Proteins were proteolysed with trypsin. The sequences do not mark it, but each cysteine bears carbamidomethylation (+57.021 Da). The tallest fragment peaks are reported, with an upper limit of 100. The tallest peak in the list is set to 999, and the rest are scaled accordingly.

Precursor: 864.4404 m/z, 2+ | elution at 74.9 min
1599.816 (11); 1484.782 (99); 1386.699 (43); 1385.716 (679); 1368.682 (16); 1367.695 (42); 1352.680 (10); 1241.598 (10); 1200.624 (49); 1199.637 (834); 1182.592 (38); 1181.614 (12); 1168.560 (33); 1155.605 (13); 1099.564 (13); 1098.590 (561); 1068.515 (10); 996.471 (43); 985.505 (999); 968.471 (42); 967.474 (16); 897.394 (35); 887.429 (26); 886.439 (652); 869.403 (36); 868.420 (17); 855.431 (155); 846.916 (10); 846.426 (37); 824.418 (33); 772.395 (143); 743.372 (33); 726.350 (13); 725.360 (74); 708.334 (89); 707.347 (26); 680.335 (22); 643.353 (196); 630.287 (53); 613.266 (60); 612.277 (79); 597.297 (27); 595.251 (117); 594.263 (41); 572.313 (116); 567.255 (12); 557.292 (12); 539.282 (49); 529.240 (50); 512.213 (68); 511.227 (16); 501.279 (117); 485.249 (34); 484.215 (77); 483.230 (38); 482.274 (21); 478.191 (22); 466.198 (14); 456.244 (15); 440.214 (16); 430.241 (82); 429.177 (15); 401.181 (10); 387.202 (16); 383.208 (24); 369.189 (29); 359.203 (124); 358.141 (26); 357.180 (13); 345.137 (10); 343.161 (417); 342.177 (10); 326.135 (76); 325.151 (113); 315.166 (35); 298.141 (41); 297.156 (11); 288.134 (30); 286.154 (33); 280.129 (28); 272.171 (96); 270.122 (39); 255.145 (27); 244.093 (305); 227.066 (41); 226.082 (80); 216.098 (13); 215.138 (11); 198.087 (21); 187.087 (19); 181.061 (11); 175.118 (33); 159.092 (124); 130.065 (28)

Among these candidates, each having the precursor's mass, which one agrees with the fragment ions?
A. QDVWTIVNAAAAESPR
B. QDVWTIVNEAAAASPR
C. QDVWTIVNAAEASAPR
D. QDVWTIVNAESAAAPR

Candidate B, QDVWTIVNEAAAASPR.

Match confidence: near certain, 99%
Assigned peaks: 985.505 -> y_10 | 1199.637 -> y_12 | 1385.716 -> y_13 | 886.439 -> y_9 | 1098.590 -> y_11 | 343.161 -> b_3 | 244.093 -> b_2 | 643.353 -> y_7 | 855.431 -> precursor-H2O²⁺ | 772.395 -> y_8 | 359.203 -> y_3 | 159.092 -> imm W | 501.279 -> y_5 | 572.313 -> y_6 | 325.151 -> b_3-H2O | 1484.782 -> y_14 | 272.171 -> y_2 | 430.241 -> y_4 | 226.082 -> b_2-H2O | 612.277 -> b_5-H2O | 326.135 -> b_3-NH3 | 725.360 -> b_6-H2O | 512.213 -> b_4-NH3 | 613.266 -> b_5-NH3 | 630.287 -> b_5 | 529.240 -> b_4 | 968.471 -> y_10-NH3 | 1367.695 -> y_13-H2O | 227.066 -> b_2-NH3 | 270.122 -> internal WT-H2O | 869.403 -> y_9-NH3 | 315.166 -> a_3 | 175.118 -> y_1 | 743.372 -> b_6 | 286.154 -> internal VW | 288.134 -> internal WT | 369.189 -> internal VWT-H2O | 255.145 -> y_2-NH3 | 868.420 -> y_9-H2O | 1368.682 -> y_13-NH3 | 387.202 -> internal VWT | 511.227 -> b_4-H2O | 456.244 -> internal IVNE | 216.098 -> a_2 | 726.350 -> b_6-NH3 | 215.138 -> internal TI | 1599.816 -> y_15 | 342.177 -> y_3-NH3 | 401.181 -> internal DVW